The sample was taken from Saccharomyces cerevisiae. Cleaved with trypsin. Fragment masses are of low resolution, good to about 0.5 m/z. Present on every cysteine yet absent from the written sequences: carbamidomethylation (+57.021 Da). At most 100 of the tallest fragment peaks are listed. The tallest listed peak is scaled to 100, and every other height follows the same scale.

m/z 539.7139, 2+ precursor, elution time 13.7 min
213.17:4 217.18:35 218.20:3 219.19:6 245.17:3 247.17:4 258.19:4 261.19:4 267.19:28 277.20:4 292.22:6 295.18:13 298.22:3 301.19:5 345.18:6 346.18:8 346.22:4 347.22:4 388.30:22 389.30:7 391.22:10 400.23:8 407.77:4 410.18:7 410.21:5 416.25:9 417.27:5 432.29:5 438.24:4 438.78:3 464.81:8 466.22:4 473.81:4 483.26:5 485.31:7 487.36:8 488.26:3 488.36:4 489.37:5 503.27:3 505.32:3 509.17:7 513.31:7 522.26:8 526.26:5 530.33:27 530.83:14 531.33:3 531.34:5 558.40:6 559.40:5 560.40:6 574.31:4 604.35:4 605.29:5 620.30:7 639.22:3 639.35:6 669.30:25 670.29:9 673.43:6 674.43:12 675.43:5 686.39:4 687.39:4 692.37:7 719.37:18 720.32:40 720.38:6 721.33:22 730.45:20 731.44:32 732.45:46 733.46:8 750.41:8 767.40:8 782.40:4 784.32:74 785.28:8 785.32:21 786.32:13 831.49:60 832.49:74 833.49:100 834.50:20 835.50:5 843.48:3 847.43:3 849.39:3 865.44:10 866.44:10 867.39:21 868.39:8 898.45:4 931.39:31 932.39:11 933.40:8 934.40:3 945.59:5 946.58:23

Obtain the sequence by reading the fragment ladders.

A neutral mass of 1077.413 Da follows from the precursor at m/z 539.7139 with charge 2+.

y ladder as read from the C-terminus, with water plus a proton (19.018) as the base:
y? 391.22: +372.20 = a gap consistent with W + W
y? 522.26: +131.04 = M
y? 669.30: +147.04 = a gap consistent with F, or M(+15.99)
y? 784.32: +115.02 = D
y? 931.39: +147.07 = F
Subtract the last y ion from the whole peptide (MH+): 147.03 = F

b ladder from the N-terminus, baseline proton = 1.007:
b2 295.18: +294.17 = possibly F + F, or F + M(+15.99), or M + Y, or M(+15.99) + M(+15.99) (order not shown)
b3 410.18: +115.00 = D
b? 932.39: +522.21 = a gap, left open
Step from the final b ion to the whole peptide (MH+ - H2O): 128.02 = K/Q

b 932.39 plus y 391.22 differs from the neutral mass plus two protons by 244.18 = possibly D + E, or F + P, or L/I + M, or M(+15.99) + P (order not shown)

The steps fix FFD<gap 147.04>M<gap 244.18>(K/Q), where a mass stands for residues that they leave open.

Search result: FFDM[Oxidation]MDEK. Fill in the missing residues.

147.04: M[Oxidation], 147.035 by calculation
244.18: DE, 244.070 by calculation
Calculated mass 1077.415 Da; observed 1077.413 Da.

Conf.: 85%
Alternative assignments: FFDMM[Oxidation]DEK, probability 15%
Fragment annotation (first sequence):
y6	784.32
y7	931.39
a2	267.19
y5	669.30
precursor-H2O(2+)	530.83
b2	295.18
b7	932.39
y3	391.22
y4	522.26
b7+i	933.40
b3	410.18
b2-H2O	277.20
y2-H2O	258.19